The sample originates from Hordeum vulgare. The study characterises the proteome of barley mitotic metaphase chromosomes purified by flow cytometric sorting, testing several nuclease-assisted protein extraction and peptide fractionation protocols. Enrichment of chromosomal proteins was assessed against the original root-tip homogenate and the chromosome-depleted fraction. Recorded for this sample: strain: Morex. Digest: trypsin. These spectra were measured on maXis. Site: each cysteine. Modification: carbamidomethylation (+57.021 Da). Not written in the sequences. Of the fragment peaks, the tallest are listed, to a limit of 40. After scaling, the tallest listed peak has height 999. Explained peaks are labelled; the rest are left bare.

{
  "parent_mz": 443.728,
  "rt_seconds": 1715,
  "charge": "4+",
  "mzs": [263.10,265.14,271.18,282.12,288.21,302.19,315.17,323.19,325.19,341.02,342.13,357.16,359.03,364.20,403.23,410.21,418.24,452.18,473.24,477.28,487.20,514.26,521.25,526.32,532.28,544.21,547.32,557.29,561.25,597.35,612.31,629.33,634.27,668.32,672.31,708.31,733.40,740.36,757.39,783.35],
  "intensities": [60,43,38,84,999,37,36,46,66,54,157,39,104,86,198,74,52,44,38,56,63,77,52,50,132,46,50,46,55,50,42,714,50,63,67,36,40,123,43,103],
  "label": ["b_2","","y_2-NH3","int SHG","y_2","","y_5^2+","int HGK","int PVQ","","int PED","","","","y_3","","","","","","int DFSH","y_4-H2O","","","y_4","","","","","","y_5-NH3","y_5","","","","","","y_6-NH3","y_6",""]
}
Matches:
1) FDFSHGKPVQPEDLR 0.99
Monoisotopic mass: 1770.8689 Da; Stretches of unproven order: F1-D2, F3-V9, L14-R15